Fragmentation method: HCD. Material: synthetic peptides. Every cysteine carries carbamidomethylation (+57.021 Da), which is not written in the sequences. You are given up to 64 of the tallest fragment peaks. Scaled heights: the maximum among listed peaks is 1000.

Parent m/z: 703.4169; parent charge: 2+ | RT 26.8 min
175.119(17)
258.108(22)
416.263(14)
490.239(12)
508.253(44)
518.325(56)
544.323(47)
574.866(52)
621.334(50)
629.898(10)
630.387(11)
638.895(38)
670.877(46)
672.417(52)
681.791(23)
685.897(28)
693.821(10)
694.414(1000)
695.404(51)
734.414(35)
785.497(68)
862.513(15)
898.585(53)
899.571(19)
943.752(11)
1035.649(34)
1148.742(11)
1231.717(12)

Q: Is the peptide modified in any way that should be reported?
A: No, none.

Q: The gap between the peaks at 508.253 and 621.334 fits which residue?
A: Difference 113.081, in line with leucine or isoleucine (L/I) (residue mass 113.084).

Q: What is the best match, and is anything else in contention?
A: EQLHLLKQQLR
Confidence: 99%
Other contenders: none

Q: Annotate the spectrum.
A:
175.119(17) [y1]
258.108(22) [b2]
416.263(14) [y3]
490.239(12) [b4-H2O]
508.253(44) [b4]
518.325(56) [y8++]
544.323(47) [y4]
574.866(52) [y9++]
621.334(50) [b5]
629.898(10) [unknown]
630.387(11) [y10-NH3++]
638.895(38) [y10++]
670.877(46) [unknown]
672.417(52) [y5]
681.791(23) [unknown]
685.897(28) [unknown]
693.821(10) [unknown]
694.414(1000) [prec-H2O++]
695.404(51) [unknown]
734.414(35) [b6]
785.497(68) [y6]
862.513(15) [b7]
898.585(53) [y7]
899.571(19) [unknown]
943.752(11) [unknown]
1035.649(34) [y8]
1148.742(11) [y9]
1231.717(12) [b10]

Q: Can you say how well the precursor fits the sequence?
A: Expected m/z 703.4173; deviation -0.6 ppm.

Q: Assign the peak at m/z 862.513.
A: The annotation at m/z 862.513 is b7, which stands for the first 7 residues (EQLHLLK), charge 1+.

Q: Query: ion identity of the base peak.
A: That's prec-H2O++ at m/z 694.414, in other words the whole peptide after loss of water.